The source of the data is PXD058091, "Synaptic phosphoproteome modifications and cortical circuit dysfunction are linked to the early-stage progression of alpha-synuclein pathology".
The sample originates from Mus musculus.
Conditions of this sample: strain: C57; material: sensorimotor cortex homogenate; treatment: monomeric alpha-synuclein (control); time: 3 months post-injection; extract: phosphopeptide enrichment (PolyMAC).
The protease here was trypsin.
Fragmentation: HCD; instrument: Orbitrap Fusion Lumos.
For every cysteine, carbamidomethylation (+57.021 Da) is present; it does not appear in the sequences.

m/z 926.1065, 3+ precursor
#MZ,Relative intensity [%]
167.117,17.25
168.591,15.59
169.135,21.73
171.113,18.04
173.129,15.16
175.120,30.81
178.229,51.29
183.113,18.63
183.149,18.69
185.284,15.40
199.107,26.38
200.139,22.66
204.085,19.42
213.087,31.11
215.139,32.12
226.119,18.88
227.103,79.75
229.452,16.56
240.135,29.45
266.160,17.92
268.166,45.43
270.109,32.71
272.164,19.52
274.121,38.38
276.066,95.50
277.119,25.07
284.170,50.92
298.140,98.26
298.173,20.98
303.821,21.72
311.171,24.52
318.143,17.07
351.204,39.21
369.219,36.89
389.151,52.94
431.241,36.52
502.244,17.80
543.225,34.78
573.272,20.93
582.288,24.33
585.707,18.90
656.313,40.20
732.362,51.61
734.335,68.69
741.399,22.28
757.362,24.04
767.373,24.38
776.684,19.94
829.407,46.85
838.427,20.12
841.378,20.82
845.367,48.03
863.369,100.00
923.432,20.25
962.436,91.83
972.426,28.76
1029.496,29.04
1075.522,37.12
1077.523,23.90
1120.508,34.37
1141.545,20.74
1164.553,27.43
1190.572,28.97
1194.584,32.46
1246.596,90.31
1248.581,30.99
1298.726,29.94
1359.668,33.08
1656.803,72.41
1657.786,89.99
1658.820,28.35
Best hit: ICDPGLTSFEPEALGNLVEGMDFHK
Match confidence: high, 99%
PTMs: only the fixed ones
Calculated mass: 2775.2884 Da
Mass error: +3.3 ppm
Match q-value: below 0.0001
Peak assignments: 284.17 -> y2, 431.24 -> y3, 734.34 -> y6, 863.37 -> y7, 962.44 -> y8, 1075.52 -> y9, 1246.60 -> y11, 1359.67 -> y12, 1656.80 -> y15, 1194.58 -> y22++, 274.12 -> b2, 389.15 -> b3, 543.23 -> b5, 656.31 -> b6, 757.36 -> b7, 1120.51 -> b10, 266.16 -> y2-H2O, 845.37 -> y7-H2O, 268.17 -> internal PGL, 270.11 -> internal DPG, 272.16 -> internal GLT, 298.14 -> internal PEA, 582.29 -> internal PEALGN